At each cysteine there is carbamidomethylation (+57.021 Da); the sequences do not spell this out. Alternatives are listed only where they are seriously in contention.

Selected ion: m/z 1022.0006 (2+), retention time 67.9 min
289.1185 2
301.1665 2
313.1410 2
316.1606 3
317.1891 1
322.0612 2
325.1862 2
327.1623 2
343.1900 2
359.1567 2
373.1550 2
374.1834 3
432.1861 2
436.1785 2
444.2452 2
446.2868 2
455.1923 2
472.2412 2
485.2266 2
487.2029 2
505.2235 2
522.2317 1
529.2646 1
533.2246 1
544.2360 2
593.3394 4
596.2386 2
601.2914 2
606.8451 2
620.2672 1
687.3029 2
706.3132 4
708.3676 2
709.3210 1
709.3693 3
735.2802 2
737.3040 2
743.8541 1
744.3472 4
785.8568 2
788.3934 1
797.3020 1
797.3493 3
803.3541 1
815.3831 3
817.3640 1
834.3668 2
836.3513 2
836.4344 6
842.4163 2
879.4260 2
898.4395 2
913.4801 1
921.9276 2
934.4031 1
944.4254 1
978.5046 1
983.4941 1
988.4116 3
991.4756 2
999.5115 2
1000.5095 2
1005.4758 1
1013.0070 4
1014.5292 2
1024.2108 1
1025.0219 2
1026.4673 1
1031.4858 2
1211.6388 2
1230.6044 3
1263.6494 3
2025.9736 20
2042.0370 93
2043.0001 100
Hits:
* LATGEQGSATQYQDFIWK: probable, 90%
Modifications: none; Molecular formula: C92H135N23O30; Calculated mass: 2041.9745 Da; Precursor error: +5.9 ppm; Order not shown by the fragments: L1-T3, G4-E5, Q6-S8, T10-Q11, F15-K18
Assigned peaks: y(2)-NH3 = 316.1606, b(4)-H2O = 325.1862, a(5) = 444.2452, b(5) = 472.2412, y(4) = 593.3394, y(5) = 708.3676, b(8) = 744.3472, b(9) = 815.3831, y(6) = 836.4344, y(15)++ = 879.4260, b(10)-H2O = 898.4395, y(7) = 999.5115, y(7) 13C = 1000.5095, parent-H2O++ = 1013.0070, b(11)-H2O = 1026.4673

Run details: Material from Flavobacterium johnsoniae was analysed. Conditions of this sample: medium: CYE medium. Digestion enzyme: trypsin. Note that the instrument was timsTOF Pro.